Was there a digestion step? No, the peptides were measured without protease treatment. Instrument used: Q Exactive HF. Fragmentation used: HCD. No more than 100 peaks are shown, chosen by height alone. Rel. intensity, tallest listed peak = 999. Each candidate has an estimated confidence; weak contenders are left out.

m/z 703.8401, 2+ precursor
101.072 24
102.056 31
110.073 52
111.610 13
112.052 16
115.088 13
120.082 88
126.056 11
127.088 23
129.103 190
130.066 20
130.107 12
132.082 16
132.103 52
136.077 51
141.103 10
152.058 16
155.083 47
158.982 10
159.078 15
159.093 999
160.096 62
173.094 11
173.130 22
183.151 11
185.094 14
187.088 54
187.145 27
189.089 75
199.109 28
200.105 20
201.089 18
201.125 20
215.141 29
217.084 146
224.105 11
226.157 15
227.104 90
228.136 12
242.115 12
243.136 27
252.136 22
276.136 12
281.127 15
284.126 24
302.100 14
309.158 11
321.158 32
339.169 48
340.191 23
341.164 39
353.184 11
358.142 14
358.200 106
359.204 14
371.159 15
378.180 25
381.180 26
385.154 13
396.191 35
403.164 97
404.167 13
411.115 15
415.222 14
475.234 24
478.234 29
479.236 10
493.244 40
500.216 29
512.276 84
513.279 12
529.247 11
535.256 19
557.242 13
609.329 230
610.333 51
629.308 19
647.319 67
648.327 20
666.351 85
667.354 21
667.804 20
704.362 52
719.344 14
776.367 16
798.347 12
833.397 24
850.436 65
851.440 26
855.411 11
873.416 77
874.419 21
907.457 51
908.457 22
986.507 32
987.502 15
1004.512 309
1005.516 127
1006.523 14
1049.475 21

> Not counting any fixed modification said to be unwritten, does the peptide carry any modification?
No.

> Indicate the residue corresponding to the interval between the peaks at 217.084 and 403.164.
gap=186.080; residue=tryptophan (W); residue mass=186.079

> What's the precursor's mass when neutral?
1405.666 Da, found by subtracting 1.00728 from the m/z and multiplying the difference by 2.

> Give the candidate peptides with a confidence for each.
{"SEWPGPSGPPGPEL": 0.99}

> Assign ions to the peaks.
102.06 (imm. E); 127.09 (int. PG-CO); 132.10 (y_1); 155.08 (int. PG); 159.09 (imm. W); 160.10 (imm. W iso1); 185.09 (int. PS); 189.09 (a_2); 199.11 (int. PE-CO); 217.08 (b_2); 224.11 (int. GPS-H2O); 227.10 (int. PE); 242.12 (int. GPS); 243.14 (y_2-H2O); 252.14 (int. PGP); 284.13 (int. GPE); 309.16 (int. GPPG); 339.17 (int. PGPS); 340.19 (y_3-H2O); 341.16 (int. WPG); 358.20 (y_3); 359.20 (y_3 iso1); 381.18 (int. PGPE); 385.15 (b_3-H2O); 396.19 (int. PGPSG); 403.16 (b_3); 404.17 (b_3 iso1); 415.22 (y_4); 478.23 (int. PPGPE); 479.24 (int. PPGPE iso1); 493.24 (int. PGPSGP); 500.22 (b_4); 512.28 (y_5); 513.28 (y_5 iso1); 529.25 (a_5); 557.24 (b_5); 609.33 (y_6); 610.33 (y_6 iso1); 666.35 (y_7); 667.35 (y_7 iso1); 798.35 (b_8); 850.44 (y_9); 851.44 (y_9 iso1); 907.46 (y_10); 908.46 (y_10 iso1); 986.51 (y_11-H2O); 987.50 (y_11-H2O iso1); 1004.51 (y_11); 1005.52 (y_11 iso1); 1006.52 (y_11 iso2); 1049.48 (b_11)

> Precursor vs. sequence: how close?
Since the calculated m/z is 703.8330, the error works out to +10.1 ppm.

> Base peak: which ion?
The peak at m/z 159.093 comes from imm. W, that is, the immonium ion of tryptophan.